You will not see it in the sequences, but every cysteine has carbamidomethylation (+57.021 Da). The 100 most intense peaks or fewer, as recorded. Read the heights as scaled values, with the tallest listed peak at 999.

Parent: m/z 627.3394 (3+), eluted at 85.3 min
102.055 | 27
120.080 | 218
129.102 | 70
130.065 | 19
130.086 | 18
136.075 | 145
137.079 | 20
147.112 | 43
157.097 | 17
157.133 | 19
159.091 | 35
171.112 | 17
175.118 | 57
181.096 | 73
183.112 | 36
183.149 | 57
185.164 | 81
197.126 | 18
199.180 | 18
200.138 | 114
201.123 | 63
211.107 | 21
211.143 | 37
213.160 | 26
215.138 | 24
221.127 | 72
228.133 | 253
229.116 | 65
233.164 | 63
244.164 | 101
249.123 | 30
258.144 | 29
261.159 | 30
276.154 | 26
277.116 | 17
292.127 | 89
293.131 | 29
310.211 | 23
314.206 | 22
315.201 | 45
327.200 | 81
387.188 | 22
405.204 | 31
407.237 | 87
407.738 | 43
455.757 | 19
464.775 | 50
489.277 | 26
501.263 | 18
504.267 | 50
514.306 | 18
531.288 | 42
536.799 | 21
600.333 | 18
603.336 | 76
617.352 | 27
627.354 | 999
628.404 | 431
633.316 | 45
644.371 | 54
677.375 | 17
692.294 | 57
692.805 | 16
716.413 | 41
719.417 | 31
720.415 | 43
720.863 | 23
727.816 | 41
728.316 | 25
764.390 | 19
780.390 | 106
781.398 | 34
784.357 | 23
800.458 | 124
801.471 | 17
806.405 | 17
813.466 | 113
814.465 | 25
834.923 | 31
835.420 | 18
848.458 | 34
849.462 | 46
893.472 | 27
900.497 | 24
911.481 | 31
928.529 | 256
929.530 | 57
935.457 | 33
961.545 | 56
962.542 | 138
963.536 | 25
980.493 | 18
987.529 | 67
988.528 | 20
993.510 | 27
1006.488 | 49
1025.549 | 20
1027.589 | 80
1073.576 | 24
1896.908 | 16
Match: KEVFEFLSSPIVVEEK
How sure: 0.99
Also possible: none close
Formula: C88H138N18O27
Calculated monoisotopic mass: 1878.9979 Da
Bond coverage: 11 of 15
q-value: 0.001
Observed mass: 1878.996 Da
Peptide ends: one end was not made by the enzyme
Stretches of unproven order: K1-E2, V3-E5, V13-E14
Peaks accounted for:
Imm-E: 102.06
Imm-F: 120.08
y1-H2O: 129.10
y1-NH3: 130.09
y1: 147.11
b2: 258.14
y2: 276.15
int PIV: 310.21
y3-H2O: 387.19
y7++: 407.24
y7++ isotope: 407.74
y4: 504.27
y5: 603.34
b5: 633.32
y6: 716.41
b6: 780.39
b6 isotope: 781.40
y7: 813.47
y7 isotope: 814.47
b7: 893.47
y8: 900.50
b8: 980.49
y9: 987.53
y9 isotope: 988.53

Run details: Derived from Marchantia polymorpha. Sample conditions: run type: fraction series; material: thallus with rhizoids; pooled conditions: Tak-1, Tak-2, Mpfer-1, Mpmri-1; extract: strong cation exchange fractionation; fraction: SCX fraction 8. Proteins were digested with trypsin. Recorded with HCD fragmentation (instrument: Q Exactive Plus).